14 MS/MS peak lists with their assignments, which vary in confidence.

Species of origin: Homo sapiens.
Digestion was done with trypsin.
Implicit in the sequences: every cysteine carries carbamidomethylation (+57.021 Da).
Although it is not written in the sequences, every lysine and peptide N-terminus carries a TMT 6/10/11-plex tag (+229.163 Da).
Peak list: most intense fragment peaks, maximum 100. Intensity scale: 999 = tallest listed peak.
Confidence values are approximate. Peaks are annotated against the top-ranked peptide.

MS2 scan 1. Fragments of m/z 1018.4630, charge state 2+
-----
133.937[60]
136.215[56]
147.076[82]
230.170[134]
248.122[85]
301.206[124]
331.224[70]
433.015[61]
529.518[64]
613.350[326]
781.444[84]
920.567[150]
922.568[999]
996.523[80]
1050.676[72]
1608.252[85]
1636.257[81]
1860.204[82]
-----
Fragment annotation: 613.350 b4, 230.170 intact tag, 301.206 b1, 248.122 y2, 781.444 b6, 147.076 y1, 996.523 b9
Peptide call: APNTPASGANGDGSM[+15.9949]SQTQ, very likely, 90%
Precursor error: -0.1 ppm
Protein: Protease 1 (P15636)
Position in protein: 287-305
Precursor neutral mass: 2034.911 Da
Cleavage: one end was not made by the enzyme

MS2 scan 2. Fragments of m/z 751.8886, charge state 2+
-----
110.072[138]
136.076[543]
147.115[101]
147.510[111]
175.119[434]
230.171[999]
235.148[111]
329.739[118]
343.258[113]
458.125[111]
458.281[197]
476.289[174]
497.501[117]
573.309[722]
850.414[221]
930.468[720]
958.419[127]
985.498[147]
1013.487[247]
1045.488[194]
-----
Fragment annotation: 230.171 intact tag, 573.309 b3, 930.468 y8, 136.076 imm. Y, 175.119 y1, 1013.487 b7, 850.414 b6, 458.281 b2, 1045.488 y9, 343.258 b1
Peptide call: LDN[+0.9840]GGYYITTR, near certain, 99%
Precursor error: +0.7 ppm
Precursor neutral mass: 1501.763 Da

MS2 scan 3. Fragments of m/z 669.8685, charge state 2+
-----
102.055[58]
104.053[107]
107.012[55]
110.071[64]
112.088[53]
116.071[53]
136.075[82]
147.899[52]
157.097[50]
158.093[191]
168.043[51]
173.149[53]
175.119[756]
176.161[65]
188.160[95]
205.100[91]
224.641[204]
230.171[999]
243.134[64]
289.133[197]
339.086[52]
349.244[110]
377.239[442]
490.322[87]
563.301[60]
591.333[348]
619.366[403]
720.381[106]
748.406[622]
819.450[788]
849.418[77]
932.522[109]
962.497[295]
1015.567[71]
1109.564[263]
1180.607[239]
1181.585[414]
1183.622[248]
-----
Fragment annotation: 230.171 intact tag, 819.450 b5, 175.119 y1, 748.406 b4, 377.239 b1, 619.366 b3, 591.333 y5, 962.497 y8, 289.133 y2-NH3, 158.093 y1-NH3, 349.244 a1, 932.522 b6, 104.053 imm. M, 720.381 y6, 490.322 b2, 849.418 y7, 1015.567 b7-H2O, 243.134 int. LQ[+0.9840], 102.055 imm. E, 112.088 imm. R-NH3
Peptide call: FLQ[+0.9840]EALTMR, near certain, 99%
Precursor error: +0.6 ppm
Protein: Focal adhesion kinase 1 (PTK2, Q05397)
Position in protein: 468-476
Precursor neutral mass: 1337.722 Da

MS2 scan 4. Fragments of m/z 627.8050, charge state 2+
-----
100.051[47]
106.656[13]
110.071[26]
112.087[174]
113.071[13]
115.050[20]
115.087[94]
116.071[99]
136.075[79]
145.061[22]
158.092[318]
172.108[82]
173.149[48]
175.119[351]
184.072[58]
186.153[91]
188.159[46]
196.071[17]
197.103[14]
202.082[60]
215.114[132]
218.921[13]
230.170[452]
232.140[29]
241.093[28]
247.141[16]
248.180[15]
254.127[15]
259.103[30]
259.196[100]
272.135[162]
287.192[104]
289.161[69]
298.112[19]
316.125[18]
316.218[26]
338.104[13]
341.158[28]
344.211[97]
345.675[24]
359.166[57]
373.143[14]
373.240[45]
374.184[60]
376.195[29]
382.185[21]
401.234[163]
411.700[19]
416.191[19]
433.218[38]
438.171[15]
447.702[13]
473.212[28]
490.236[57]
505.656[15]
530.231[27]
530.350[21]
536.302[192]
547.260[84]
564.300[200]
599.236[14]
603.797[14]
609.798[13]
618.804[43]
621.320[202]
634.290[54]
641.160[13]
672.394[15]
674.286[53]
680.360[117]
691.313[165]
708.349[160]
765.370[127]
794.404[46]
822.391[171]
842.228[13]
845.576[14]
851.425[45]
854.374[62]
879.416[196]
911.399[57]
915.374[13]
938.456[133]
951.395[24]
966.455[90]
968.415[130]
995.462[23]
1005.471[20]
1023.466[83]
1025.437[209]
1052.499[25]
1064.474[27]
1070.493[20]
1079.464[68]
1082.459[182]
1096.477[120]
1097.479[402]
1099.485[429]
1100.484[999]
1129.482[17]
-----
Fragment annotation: 230.170 intact tag, 175.119 y1, 158.092 y1-NH3, 621.320 b5, 564.300 b4, 879.416 b9, 536.302 a4, 112.087 imm. R-NH3, 822.391 b8, 691.313 y9, 401.234 b3, 272.135 y3-NH3, 708.349 b6, 938.456 a10, 215.114 y2-NH3, 968.415 y12, 765.370 b7, 680.360 a6, 287.192 b1, 259.196 a1, 344.211 b2, 966.455 b10, 547.260 y7, 1023.466 b11, 136.075 imm. Y, 289.161 y3, 854.374 y10, 202.082 int. GSG, 184.072 int. GSG-H2O, 359.166 y4-NH3, 490.236 y6, 911.399 y11, 634.290 y8, 674.286 y9-NH3, 794.404 a8, 373.240 a3, 851.425 a9, 618.804 prec-H2O++, 433.218 y5, 259.103 int. GSGG, 232.140 y2, 376.195 y4, 473.212 y6-NH3, 530.231 y7-NH3, 316.218 a2, 951.395 y12-NH3, 145.061 int. GS, 1005.471 b11-H2O, 115.050 int. GG, 416.191 y5-NH3
Peptide call: GGGYGSGGGSGGR, near certain, 99%
Precursor error: +0.2 ppm
Protein: Keratin, type II cytoskeletal 2 epidermal (KRT2, P35908)
Position in protein: 560-572
Precursor neutral mass: 1253.595 Da
Cleavage: one end was not made by the enzyme

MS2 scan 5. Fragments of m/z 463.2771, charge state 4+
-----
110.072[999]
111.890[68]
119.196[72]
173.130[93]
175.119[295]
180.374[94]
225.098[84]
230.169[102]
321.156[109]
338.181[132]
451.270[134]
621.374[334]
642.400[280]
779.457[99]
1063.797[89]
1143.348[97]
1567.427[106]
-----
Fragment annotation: 110.072 imm. H, 621.374 y5, 175.119 y1, 642.400 b4, 451.270 y3, 338.181 y2, 321.156 y2-NH3, 230.169 intact tag, 779.457 b5, 225.098 int. HS
Peptide call: LALDHLHSLGIIYR, very likely, 90%
Precursor error: +0.9 ppm
Precursor neutral mass: 1849.079 Da
Cleavage: one end was not made by the enzyme

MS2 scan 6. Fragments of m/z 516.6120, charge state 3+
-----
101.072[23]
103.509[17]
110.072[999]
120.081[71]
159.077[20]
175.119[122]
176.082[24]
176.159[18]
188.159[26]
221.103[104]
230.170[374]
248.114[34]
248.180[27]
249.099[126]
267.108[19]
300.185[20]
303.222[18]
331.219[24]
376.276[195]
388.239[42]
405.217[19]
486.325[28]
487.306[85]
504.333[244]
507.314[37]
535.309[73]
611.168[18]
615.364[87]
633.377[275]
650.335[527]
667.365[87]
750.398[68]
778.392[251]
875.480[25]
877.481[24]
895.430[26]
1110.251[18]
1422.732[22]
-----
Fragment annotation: 110.072 imm. H, 650.335 b4, 230.170 intact tag, 633.377 y3, 778.392 b5, 504.333 y2, 376.276 y1, 249.099 int. HE-H2O, 615.364 y3-H2O, 487.306 y2-NH3, 535.309 b3, 120.081 imm. F, 750.398 a5, 388.239 b2, 507.314 a3, 486.325 y2-H2O, 331.219 b1, 101.072 imm. Q, 267.108 int. HE, 303.222 a1
Peptide call: TGFDQHEQK, near certain, 99%
Precursor error: -0.2 ppm
Protein: Serine/threonine-protein kinase PAK 4 (PAK4, O96013)
Position in protein: 23-31
Precursor neutral mass: 1546.814 Da
Cleavage: one end was not made by the enzyme

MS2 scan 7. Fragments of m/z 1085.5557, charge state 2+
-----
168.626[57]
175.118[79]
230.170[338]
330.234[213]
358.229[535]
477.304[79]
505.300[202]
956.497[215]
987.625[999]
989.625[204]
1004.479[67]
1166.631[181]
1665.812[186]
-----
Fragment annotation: 358.229 b1, 230.170 intact tag, 956.497 y9, 330.234 a1, 505.300 b2, 1665.812 y15, 1166.631 y11, 175.118 y1, 477.304 a2, 1004.479 b6
Peptide call: QFPCQNPLPVNSGQAQR, very likely, 90%
Precursor error: +0.8 ppm
Protein: Aurora kinase A (AURKA, O14965)
Position in protein: 30-46
Precursor neutral mass: 2169.097 Da
Cleavage: one end was not made by the enzyme

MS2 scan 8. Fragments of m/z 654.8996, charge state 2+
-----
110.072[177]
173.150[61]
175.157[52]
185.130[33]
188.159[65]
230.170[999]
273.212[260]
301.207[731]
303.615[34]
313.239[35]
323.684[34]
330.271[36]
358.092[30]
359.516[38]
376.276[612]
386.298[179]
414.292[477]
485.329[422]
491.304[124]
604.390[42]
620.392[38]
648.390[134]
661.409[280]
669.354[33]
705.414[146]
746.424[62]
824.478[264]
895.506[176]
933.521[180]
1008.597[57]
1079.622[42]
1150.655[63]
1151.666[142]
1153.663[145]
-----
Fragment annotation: 230.170 intact tag, 301.207 b1, 376.276 y1, 414.292 b2, 485.329 b3, 661.409 y4, 824.478 y5, 273.212 a1, 933.521 b7, 386.298 a2, 895.506 y6, 705.414 b5, 648.390 b4, 491.304 y2, 1008.597 y7, 604.390 y3, 185.130 int. LA
Peptide call: ALAYGLDK, toss-up, 50%; else AIAYGLDK, toss-up, 50%
Leucine and isoleucine cannot be told apart here.
Precursor neutral mass: 1307.785 Da

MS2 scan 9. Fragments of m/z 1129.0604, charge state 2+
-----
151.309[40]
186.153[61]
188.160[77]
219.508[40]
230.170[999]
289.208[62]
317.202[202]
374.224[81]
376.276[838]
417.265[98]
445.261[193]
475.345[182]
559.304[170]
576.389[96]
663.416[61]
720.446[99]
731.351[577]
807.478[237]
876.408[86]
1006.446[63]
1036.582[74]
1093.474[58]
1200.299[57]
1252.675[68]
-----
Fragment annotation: 230.170 intact tag, 376.276 y1, 731.351 b6, 807.478 y6, 317.202 b1, 445.261 b3, 475.345 y2, 559.304 b4, 720.446 y5, 417.265 a3, 576.389 y3, 374.224 b2, 1036.582 y8, 1006.446 b9, 289.208 a1, 1093.474 b10
Peptide call: SGANGDGSMSQTQSGSTVK, near certain, 99%
Precursor error: +0.2 ppm
Protein: Protease 1 (P15636)
Position in protein: 293-311
Precursor neutral mass: 2256.106 Da
Cleavage: one end was not made by the enzyme

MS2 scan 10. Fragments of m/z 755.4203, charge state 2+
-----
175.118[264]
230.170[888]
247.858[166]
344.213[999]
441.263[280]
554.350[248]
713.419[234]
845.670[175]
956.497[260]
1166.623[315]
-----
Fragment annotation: 344.213 b1, 230.170 intact tag, 1166.623 y11, 441.263 b2, 175.118 y1, 956.497 y9, 554.350 b3
Peptide call: NPLPVNSGQAQR, very likely, 90%
Precursor error: -0.1 ppm
Protein: Aurora kinase A (AURKA, O14965)
Position in protein: 35-46
Precursor neutral mass: 1508.826 Da
Cleavage: one end was not made by the enzyme

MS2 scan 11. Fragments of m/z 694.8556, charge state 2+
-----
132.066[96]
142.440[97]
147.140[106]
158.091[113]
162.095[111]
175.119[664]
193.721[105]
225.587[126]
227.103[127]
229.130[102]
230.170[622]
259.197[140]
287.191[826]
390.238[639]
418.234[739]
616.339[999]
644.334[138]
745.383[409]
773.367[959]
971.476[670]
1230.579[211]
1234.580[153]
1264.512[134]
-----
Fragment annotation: 616.339 y6, 773.367 b5, 287.191 b1, 418.234 b2, 971.476 y9, 175.119 y1, 390.238 a2, 230.170 intact tag, 745.383 y7, 259.197 a1, 227.103 int. PE, 158.091 y1-NH3, 229.130 y2-NH3
Peptide call: GMPEEPATTAR, near certain, 99%
Precursor error: -0.1 ppm
Protein: Serine/threonine-protein kinase PAK 4 (PAK4, O96013)
Position in protein: 116-126
Precursor neutral mass: 1387.697 Da
Cleavage: one end was not made by the enzyme

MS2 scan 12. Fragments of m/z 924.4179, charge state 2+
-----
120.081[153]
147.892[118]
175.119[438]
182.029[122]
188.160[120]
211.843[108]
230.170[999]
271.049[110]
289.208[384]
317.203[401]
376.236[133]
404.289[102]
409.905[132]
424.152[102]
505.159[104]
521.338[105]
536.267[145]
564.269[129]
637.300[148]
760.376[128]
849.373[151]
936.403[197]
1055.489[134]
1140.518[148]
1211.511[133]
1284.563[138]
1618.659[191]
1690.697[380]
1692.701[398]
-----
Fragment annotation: 230.170 intact tag, 175.119 y1, 317.203 b1, 289.208 a1, 936.403 b9, 120.081 imm. F, 849.373 b8, 637.300 y7, 536.267 a3, 1284.563 y16, 376.236 a2, 1211.511 b12, 564.269 b3
Peptide call: SSCGGGGGSFGAGGGFGSR, very likely, 90%
Precursor error: -0.4 ppm
Protein: Keratin, type II cytoskeletal 1 (KRT1, P04264)
Position in protein: 47-65
Precursor neutral mass: 1846.821 Da
Cleavage: one end was not made by the enzyme

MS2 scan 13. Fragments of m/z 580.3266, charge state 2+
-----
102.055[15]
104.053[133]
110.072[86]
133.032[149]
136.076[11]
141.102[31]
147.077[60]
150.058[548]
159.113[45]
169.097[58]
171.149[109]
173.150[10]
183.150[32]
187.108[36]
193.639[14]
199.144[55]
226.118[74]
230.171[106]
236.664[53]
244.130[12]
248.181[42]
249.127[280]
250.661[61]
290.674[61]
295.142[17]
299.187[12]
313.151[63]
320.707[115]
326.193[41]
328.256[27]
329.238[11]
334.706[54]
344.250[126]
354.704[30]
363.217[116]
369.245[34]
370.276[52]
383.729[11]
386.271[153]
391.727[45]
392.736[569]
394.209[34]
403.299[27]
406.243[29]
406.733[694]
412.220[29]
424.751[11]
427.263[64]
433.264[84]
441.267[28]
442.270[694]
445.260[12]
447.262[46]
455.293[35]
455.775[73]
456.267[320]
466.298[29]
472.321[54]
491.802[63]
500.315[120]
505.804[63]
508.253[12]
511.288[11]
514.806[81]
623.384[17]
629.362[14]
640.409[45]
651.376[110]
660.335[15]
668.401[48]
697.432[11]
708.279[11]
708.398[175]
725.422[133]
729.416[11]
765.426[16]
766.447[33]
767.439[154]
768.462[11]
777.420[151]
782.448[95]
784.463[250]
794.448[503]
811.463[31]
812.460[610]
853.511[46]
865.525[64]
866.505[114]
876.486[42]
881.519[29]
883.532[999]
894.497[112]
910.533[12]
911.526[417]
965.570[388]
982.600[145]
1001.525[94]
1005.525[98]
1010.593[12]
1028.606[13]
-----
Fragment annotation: 883.532 a7, 406.733 b6++, 812.460 b6, 150.058 y1, 794.448 b6-H2O, 911.526 b7, 456.267 b7++, 249.127 y2, 784.463 a6, 708.398 b5-NH3, 386.271 b1, 982.600 a8, 725.422 b5, 104.053 imm. M, 500.315 b2, 363.217 b5++, 894.497 b7-NH3, 651.376 b4-NH3, 171.149 int. VV-CO, 230.171 intact tag, 226.118 int. PAG, 505.804 b8++, 313.151 int. PAGS, 169.097 int. PA, 199.144 int. VV, 334.706 b4++, 472.321 a2, 668.401 b4, 447.262 b7-H2O++, 159.113 int. SV-CO, 640.409 a4, 326.193 b4-NH3++, 187.108 int. SV, 141.102 int. PA-CO, 354.704 b5-NH3++, 412.220 int. PAGSV, 660.335 y7, 244.130 int. GSV, 1010.593 b8, 697.432 a5, 511.288 int. PAGSVV
Peptide call: RNPAGSVVM, near certain, 99%
Precursor error: +0.4 ppm
Protein: Pyridoxal kinase (PDXK, O00764)
Position in protein: 208-216
Precursor neutral mass: 1158.639 Da
Cleavage: one end was not made by the enzyme

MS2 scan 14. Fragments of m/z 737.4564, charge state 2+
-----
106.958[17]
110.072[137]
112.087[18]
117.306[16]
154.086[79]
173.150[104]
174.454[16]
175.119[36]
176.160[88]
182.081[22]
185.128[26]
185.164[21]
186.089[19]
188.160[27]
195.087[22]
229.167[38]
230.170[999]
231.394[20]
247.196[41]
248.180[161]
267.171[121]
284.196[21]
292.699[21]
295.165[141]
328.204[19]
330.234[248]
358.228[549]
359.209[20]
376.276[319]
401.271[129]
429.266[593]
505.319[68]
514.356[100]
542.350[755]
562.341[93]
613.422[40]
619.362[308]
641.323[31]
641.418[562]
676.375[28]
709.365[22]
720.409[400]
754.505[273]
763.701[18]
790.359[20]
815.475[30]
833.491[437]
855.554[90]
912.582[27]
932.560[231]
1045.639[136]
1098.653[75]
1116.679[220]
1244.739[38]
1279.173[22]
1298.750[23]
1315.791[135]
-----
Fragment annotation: 230.170 intact tag, 542.350 b3, 429.266 b2, 641.418 b4, 358.228 b1, 833.491 y6, 720.409 y5, 376.276 y1, 619.362 y4, 754.505 b5, 330.234 a1, 932.560 y7, 1116.679 y9, 1045.639 y8, 401.271 a2, 514.356 a3, 562.341 y3, 855.554 b6, 505.319 y2, 613.422 a4, 815.475 y6-H2O, 912.582 b7, 185.128 int. AL, 284.196 int. ALV
Peptide call: QALVLTGGEK, near certain, 99%
Precursor error: +1.0 ppm
Protein: 5'-AMP-activated protein kinase subunit gamma-1 (PRKAG1, P54619)
Position in protein: 320-329
Precursor neutral mass: 1472.898 Da
Cleavage: one end was not made by the enzyme